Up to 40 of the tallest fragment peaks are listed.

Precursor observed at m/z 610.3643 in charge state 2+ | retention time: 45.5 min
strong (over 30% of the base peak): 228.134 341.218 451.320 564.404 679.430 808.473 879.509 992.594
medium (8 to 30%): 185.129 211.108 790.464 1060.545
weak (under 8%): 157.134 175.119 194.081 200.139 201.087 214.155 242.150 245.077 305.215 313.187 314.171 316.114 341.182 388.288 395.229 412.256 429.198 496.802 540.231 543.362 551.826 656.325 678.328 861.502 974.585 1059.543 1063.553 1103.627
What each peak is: y1 = 451.320 | y2 = 564.404 | y3 = 679.430 | y4 = 808.473 | y5 = 879.509 | y6 = 992.594 | y6++ = 496.802 | b2 = 228.134 | b3 = 341.218 | b4 = 412.256 | b6 = 656.325 | y4-H2O = 790.464 | y5-H2O = 861.502 | y6-H2O = 974.585 | y7-NH3 = 1103.627 | y7-H2O++ = 551.826 | b2-NH3 = 211.108 | b4-NH3 = 395.229 | a2 = 200.139 | LA-CO internal = 157.134 | LA internal = 185.129 | AE internal = 201.087 | QL-CO internal = 214.155 | QL internal = 242.150 | ED internal = 245.077 | QLA internal = 313.187 | LAE internal = 314.171 | AED internal = 316.114 | LAED internal = 429.198 | whole tag = 305.215
First choice: VQLAEDLK[TMTpro] 99%
PTMs: a TMTpro tag on K8; Calculated mass: 1218.7144 Da; Error: -0.3 ppm; Share of listed intensity explained: 94%; Bonds covered: 6 of 7; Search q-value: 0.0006; Measured neutral mass: 1218.714 Da; Order taken from the database: V1-Q2

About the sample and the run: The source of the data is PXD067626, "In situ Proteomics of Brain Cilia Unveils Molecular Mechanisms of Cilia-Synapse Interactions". The sample is from Mus musculus. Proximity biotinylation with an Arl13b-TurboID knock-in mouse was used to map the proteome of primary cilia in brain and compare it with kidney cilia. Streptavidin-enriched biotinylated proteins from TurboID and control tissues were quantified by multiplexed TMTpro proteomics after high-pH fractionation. Sample conditions: extract: streptavidin-enriched biotinylated proteins; fraction: fraction 1. For digestion, trypsin was used. MS/MS fragmentation: HCD.